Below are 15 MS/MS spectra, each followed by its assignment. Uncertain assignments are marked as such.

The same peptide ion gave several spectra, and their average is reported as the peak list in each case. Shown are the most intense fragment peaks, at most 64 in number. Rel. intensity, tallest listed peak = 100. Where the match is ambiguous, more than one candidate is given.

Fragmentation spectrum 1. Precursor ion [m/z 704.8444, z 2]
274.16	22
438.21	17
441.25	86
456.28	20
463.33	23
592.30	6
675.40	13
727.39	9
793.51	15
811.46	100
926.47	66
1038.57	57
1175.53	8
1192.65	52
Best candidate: TN[Deamidated]GPLNEQLHER
Estimated confidence: 85%
Not ruled out: TNGPLN[Deamidated]EQLHER - 10%
Bond coverage: 7 of 11
Protein: Disulfide-bond oxidoreductase YghU (yghU, Q46845)
Marked peaks (top candidate): 441.25 (y3) | 811.46 (y6) | 463.33 (y7 2+) | 1038.57 (y8) | 1192.65 (y10) | 274.16 (b3) | 727.39 (b7) | 793.51 (y6-H2O) | 1175.53 (y10-NH3) | 456.28 (a5)

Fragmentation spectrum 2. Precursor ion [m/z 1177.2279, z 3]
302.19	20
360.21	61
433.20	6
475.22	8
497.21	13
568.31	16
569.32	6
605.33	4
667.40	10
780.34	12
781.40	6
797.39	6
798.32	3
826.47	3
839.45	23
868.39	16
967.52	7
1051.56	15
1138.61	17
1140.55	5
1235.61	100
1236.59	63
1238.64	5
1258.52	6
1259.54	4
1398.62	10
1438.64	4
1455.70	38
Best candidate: VN[Deamidated]SMYQTAQPHVYAVGDVIGYPSLASAAYDQGR
Estimated confidence: 90%
Bond coverage: 11 of 32
Protein: Soluble pyridine nucleotide transhydrogenase (sthA, P27306)
Marked peaks: 360.21 (y3) | 475.22 (y4) | 780.34 (y7) | 1051.56 (y10) | 1138.61 (y11) | 1235.61 (y12) | 1398.62 (y13) | 1455.70 (y14) | 302.19 (b3) | 433.20 (b4) | 1258.52 (b11) | 1438.64 (y14-NH3) | 568.31 (a5) | 797.39 (a7) | 868.39 (a8) | 781.40 (y7 13C) | 1236.59 (y12 13C) | 1259.54 (b11 13C)

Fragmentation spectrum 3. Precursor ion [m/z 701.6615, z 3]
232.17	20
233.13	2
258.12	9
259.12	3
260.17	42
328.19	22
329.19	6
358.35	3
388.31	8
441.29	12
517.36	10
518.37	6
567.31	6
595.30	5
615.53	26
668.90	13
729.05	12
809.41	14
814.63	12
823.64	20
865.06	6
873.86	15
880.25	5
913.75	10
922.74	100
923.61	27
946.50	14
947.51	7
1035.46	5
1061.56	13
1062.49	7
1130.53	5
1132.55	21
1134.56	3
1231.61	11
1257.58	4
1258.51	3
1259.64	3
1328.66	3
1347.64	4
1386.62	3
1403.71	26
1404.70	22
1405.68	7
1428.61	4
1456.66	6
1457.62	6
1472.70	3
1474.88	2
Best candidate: VC[Carbamidomethyl]PTELGDVADHYEELQK
Estimated confidence: 99%
Bond coverage: 12 of 17
Protein: Alkyl hydroperoxide reductase C (ahpC, P0AE08)
Marked peaks: 388.31 (y3) | 517.36 (y4) | 809.41 (y6) | 946.50 (y7) | 1061.56 (y8) | 1132.55 (y9) | 1231.61 (y10) | 1403.71 (y12) | 823.64 (y14 2+) | 873.86 (y15 2+) | 922.74 (y16 2+) | 615.53 (y16 3+) | 668.90 (y17 3+) | 260.17 (b2) | 258.12 (y2-NH3) | 1328.66 (y11-H2O) | 1386.62 (y12-NH3) | 814.63 (y14-H2O 2+) | 865.06 (y15-H2O 2+) | 232.17 (a2) | 947.51 (y7 13C) | 1062.49 (y8 13C) | 1404.70 (y12 13C)

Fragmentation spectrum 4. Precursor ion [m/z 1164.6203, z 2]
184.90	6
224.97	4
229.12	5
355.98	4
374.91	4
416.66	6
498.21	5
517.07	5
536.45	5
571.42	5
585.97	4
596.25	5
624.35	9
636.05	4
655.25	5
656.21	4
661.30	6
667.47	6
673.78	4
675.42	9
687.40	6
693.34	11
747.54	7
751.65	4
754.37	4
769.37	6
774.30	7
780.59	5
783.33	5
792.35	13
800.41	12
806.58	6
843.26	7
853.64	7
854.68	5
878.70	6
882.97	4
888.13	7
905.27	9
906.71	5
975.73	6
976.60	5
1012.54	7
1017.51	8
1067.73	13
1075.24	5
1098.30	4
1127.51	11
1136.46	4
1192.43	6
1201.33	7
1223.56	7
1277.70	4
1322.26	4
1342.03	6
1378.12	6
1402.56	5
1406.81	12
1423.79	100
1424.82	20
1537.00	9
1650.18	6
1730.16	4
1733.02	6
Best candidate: VGTYEELIPQADLVINLTPDK
Estimated confidence: 90%
Bond coverage: 6 of 20
Protein: Ketol-acid reductoisomerase (NADP(+)) (ilvC, P05793)
Marked peaks: 687.40 (y6) | 800.41 (y7) | 1012.54 (y9) | 1127.51 (y10) | 1423.79 (y13) | 1537.00 (y14) | 792.35 (b7) | 905.27 (b8) | 783.33 (y7-NH3) | 1406.81 (y13-NH3) | 661.30 (b6-H2O) | 774.30 (b7-H2O) | 1424.82 (y13 13C)

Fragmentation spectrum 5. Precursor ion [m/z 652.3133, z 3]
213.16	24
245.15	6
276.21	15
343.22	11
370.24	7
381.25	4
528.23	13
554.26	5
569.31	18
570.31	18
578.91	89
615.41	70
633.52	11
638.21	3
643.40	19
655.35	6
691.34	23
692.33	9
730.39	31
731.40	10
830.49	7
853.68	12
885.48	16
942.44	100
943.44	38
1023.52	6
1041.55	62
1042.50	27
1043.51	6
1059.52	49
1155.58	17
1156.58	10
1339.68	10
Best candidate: TLQSDAGQLVGGHYEVSGH
Estimated confidence: 90%
Bond coverage: 8 of 18
Protein: Putative Lon protease homolog (ycbZ, P75867)
Marked peaks: 213.16 (y2) | 528.23 (y5) | 691.34 (y6) | 885.48 (y8) | 942.44 (y9) | 1041.55 (y10) | 1339.68 (y13) | 343.22 (b3) | 381.25 (y4-H2O) | 1023.52 (y10-H2O) | 655.35 (b7-H2O) | 692.33 (y6 13C) | 943.44 (y9 13C) | 1042.50 (y10 13C)

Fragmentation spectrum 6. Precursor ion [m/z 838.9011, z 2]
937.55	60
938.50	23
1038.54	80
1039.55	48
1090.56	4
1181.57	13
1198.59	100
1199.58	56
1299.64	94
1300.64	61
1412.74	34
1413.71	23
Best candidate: YTLTC[Carbamidomethyl]TYNDLASVR
Estimated confidence: 90%
Bond coverage: 5 of 13
Protein: Glutamate-1-semialdehyde 2,1-aminomutase (hemL, P23893)
Marked peaks: 937.55 (y8) | 1038.54 (y9) | 1198.59 (y10) | 1299.64 (y11) | 1412.74 (y12) | 1181.57 (y10-NH3) | 938.50 (y8 13C) | 1039.55 (y9 13C) | 1199.58 (y10 13C) | 1300.64 (y11 13C) | 1413.71 (y12 13C)

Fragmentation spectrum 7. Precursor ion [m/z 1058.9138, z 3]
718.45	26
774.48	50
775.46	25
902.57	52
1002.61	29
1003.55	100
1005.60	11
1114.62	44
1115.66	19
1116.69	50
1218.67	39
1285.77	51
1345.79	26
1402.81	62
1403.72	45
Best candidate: VPHIGDVVLAIGNPYNLGQTITQGIISATGR
Estimated confidence: 90%
Bond coverage: 10 of 30
Protein: Serine endoprotease DegS (degS, P0AEE3)
Marked peaks: 774.48 (y8) | 902.57 (y9) | 1003.55 (y10) | 1116.69 (y11) | 1345.79 (y13) | 1402.81 (y14) | 1002.61 (y19 2+) | 718.45 (b7) | 1114.62 (b11) | 1285.77 (b13) | 775.46 (y8 13C) | 1115.66 (b11 13C) | 1403.72 (y14 13C)

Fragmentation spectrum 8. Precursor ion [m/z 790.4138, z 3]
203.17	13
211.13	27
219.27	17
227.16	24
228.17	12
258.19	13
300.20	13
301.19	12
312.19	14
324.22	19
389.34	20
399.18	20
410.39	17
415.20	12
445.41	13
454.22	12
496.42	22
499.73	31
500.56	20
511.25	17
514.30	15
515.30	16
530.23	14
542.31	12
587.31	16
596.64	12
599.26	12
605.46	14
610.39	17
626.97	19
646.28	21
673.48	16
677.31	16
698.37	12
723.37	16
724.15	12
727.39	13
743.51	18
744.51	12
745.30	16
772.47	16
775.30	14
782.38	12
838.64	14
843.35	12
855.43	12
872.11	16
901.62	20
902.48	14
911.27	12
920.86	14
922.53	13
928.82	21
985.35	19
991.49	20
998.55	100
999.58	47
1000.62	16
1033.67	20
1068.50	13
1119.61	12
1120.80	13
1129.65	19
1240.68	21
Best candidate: SN[Deamidated]TPILVDGKDVMPEVNAVLEK
Estimated confidence: 99%
Bond coverage: 11 of 21
Protein: Glucose-6-phosphate isomerase (pgi, P0A6T1)
Marked peaks: 389.34 (y3) | 673.48 (y6) | 772.47 (y7) | 901.62 (y8) | 998.55 (y9) | 499.73 (y9 2+) | 1129.65 (y10) | 872.11 (y16 2+) | 928.82 (y17 2+) | 985.35 (y18 2+) | 1033.67 (y19 2+) | 723.37 (y20 3+) | 203.17 (b2) | 514.30 (b5) | 1240.68 (b12) | 991.49 (b19 2+) | 610.39 (b6-NH3) | 902.48 (y8 13C) | 999.58 (y9 13C)

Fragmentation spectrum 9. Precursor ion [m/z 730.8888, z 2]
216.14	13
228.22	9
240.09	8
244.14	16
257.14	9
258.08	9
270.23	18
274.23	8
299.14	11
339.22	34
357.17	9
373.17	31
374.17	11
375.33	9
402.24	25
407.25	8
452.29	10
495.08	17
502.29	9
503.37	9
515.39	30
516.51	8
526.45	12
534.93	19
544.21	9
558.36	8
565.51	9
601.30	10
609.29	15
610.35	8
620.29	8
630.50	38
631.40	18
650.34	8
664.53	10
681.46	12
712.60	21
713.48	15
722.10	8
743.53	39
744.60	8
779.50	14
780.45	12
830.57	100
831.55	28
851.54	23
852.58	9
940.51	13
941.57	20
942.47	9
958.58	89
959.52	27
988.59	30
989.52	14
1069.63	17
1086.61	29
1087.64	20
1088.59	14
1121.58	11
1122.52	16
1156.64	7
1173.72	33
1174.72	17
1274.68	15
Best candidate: VSTSQQSLDIQVR
Estimated confidence: 99%
Bond coverage: 11 of 12
Protein: Transposon gamma-delta resolvase (tnpR, P03012)
Marked peaks: 274.23 (y2) | 402.24 (y3) | 515.39 (y4) | 630.50 (y5) | 743.53 (y6) | 830.57 (y7) | 958.58 (y8) | 1086.61 (y9) | 1173.72 (y10) | 1274.68 (y11) | 681.46 (y12 2+) | 503.37 (b5) | 941.57 (y8-NH3) | 1069.63 (y9-NH3) | 1156.64 (y10-NH3) | 270.23 (b3-H2O) | 357.17 (b4-H2O) | 722.10 (precursor-H2O 2+) | 516.51 (y4 13C) | 744.60 (y6 13C) | 942.47 (y8-NH3 13C) | 959.52 (y8 13C) | 1087.64 (y9 13C) | 1174.72 (y10 13C)

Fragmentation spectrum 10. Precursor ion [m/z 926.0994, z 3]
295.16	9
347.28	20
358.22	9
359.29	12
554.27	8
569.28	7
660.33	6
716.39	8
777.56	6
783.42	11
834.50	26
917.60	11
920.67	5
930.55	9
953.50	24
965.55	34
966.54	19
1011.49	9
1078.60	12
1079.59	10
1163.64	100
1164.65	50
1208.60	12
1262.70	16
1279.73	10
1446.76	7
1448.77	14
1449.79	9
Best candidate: YMMDQNNIGSGSTVAELMESASISLK
Estimated confidence: 60%
Marked peaks: 347.28 (y3) | 834.50 (y8) | 965.55 (y9) | 1078.60 (y10) | 295.16 (b2) | 783.42 (b6 or y15 2+) | 966.54 (y9 13C) | 1079.59 (y10 13C)

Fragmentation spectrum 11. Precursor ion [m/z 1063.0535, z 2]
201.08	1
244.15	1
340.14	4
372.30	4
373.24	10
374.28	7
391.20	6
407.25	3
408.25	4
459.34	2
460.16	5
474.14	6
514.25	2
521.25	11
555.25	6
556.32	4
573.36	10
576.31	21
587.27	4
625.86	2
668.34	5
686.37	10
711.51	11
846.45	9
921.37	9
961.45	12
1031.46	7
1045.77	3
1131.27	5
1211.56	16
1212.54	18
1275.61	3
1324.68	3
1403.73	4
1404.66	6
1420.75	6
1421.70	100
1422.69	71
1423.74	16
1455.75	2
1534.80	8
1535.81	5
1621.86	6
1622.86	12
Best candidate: VGLSFSLPIYQGGMVN[Deamidated]SQVK
Estimated confidence: 90%
Bond coverage: 7 of 19
Protein: Outer membrane protein TolC (tolC, P02930)
Marked peaks: 374.28 (y3) | 576.31 (y5) | 1211.56 (y11) | 1324.68 (y12) | 1421.70 (y13) | 711.51 (y13 2+) | 1534.80 (y14) | 1621.86 (y15) | 846.45 (y8-NH3) | 1031.46 (y10-NH3) | 1403.73 (y13-H2O) | 1404.66 (y13-NH3) | 573.36 (b6-H2O) | 686.37 (b7-H2O) | 1422.69 (y13 13C) | 1535.81 (y14 13C)

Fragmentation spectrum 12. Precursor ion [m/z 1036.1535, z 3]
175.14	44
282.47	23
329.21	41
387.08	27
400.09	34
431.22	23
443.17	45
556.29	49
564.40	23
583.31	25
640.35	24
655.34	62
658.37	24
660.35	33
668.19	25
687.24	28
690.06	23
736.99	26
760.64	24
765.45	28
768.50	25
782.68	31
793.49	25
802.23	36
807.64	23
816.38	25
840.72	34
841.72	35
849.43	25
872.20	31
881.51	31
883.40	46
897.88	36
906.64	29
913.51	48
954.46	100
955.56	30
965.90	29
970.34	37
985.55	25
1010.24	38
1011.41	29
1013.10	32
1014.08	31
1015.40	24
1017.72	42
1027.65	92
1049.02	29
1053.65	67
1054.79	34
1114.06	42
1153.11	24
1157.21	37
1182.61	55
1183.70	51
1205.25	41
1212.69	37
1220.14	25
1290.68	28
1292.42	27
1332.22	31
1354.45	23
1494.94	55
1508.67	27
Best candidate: SHWSEQQQNNDN[Deamidated]GSPTLEVDALVLNPGR
Estimated confidence: 90%
Not ruled out: SHWSEQQQNN[Deamidated]DNGSPTLEVDALVLNPGR - 5%
Bond coverage: 13 of 27
Protein: Transcriptional regulatory protein CpxR (cpxR, P0AE88)
Marked peaks (top candidate): 175.14 (y1) | 329.21 (y3) | 443.17 (y4) | 556.29 (y5) | 655.34 (y6) | 768.50 (y7) | 954.46 (y9) | 1053.65 (y10) | 1182.61 (y11) | 883.40 (b7) | 1354.45 (b11) | 807.64 (b14 2+) | 906.64 (b16 2+) | 1027.65 (b18 2+) | 955.56 (y9 13C) | 1054.79 (y10 13C) | 1183.70 (y11 13C)

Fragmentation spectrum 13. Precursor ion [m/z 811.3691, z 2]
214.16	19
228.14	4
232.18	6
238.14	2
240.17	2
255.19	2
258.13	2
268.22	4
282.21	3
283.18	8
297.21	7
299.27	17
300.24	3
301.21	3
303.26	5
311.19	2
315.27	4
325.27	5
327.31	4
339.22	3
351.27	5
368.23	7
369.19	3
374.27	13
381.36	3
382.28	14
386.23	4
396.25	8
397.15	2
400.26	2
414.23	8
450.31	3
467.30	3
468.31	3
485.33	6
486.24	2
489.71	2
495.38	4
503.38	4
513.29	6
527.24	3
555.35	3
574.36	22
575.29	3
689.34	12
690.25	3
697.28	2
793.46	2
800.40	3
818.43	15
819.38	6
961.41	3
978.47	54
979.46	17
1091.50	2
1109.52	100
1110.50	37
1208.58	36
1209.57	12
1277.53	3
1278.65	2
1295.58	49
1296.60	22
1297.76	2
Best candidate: VGGLSVMC[Carbamidomethyl]EDAEAAGR
Estimated confidence: 99%
Bond coverage: 12 of 15
Protein: Aromatic-amino-acid aminotransferase (tyrB, P04693)
Marked peaks: 232.18 (y2) | 303.26 (y3) | 374.27 (y4) | 503.38 (y5) | 574.36 (y6) | 689.34 (y7) | 818.43 (y8) | 978.47 (y9) | 1109.52 (y10) | 555.35 (y10 2+) | 1208.58 (y11) | 1295.58 (y12) | 214.16 (b3) | 327.31 (b4) | 414.23 (b5) | 513.29 (b6) | 800.40 (y8-H2O) | 961.41 (y9-NH3) | 1277.53 (y12-H2O) | 396.25 (b5-H2O) | 495.38 (b6-H2O) | 299.27 (a4) | 386.23 (a5) | 397.15 (b5-H2O 13C) | 575.29 (y6 13C) | 690.25 (y7 13C) | 819.38 (y8 13C) | 979.46 (y9 13C) | 1110.50 (y10 13C) | 1209.57 (y11 13C) | 1296.60 (y12 13C)

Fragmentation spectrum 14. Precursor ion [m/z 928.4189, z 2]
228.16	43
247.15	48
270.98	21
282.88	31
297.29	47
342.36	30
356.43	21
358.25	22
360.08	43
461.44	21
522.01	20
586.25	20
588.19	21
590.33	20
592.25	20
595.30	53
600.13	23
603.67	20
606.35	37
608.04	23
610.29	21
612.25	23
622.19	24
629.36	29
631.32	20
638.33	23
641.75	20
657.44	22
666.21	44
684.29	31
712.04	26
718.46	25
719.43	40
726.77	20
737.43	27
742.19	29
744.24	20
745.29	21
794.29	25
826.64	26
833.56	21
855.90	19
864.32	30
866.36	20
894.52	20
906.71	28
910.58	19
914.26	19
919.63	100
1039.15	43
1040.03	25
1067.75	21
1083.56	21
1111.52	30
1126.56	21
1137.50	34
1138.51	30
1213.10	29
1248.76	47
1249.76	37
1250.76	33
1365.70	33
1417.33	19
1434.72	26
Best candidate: VAGAPAQAAGNNDLDN[Deamidated]ELD
Estimated confidence: 80%
Not ruled out: VAGAPAQAAGNN[Deamidated]DLDNELD - 10%; VAGAPAQAAGN[Deamidated]NDLDNELD - 5%
Protein: PTS system mannose-specific EIIC component (manY, P69801)
Marked peaks (top candidate): 247.15 (y2) | 606.35 (y5) | 719.43 (y6) | 228.16 (b3) | 595.30 (b7) | 666.21 (b8) | 737.43 (b9) | 794.29 (b10) | 1137.50 (b13) | 1365.70 (b15) | 358.25 (y3-H2O) | 588.19 (y5-H2O) | 638.33 (a8) | 919.63 (precursor-H2O 2+) | 1138.51 (b13 13C)

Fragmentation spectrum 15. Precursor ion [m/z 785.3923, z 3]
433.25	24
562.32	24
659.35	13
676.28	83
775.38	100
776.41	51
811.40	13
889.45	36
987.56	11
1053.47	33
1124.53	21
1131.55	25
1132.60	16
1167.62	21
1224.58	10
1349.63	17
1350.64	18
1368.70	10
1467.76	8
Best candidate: VDNLFDKEYVGSVIVNESNGR
Estimated confidence: 90%
Bond coverage: 7 of 20
Protein: Pyrroloquinoline quinone transporter (pqqU, P76115)
Marked peaks: 433.25 (y4) | 562.32 (y5) | 676.28 (y6) | 775.38 (y7) | 987.56 (y9) | 1131.55 (y11) | 1124.53 (b9) | 659.35 (y6-NH3) | 1349.63 (b12-H2O) | 1350.64 (b12-NH3) | 1053.47 (b19-H2O 2+ or b19-NH3 2+) | 776.41 (y7 13C) | 1132.60 (y11 13C)

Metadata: The sample derives from Escherichia coli. Peptide fragmentation: HCD. MS2 resolution: low (0.5 m/z tolerance).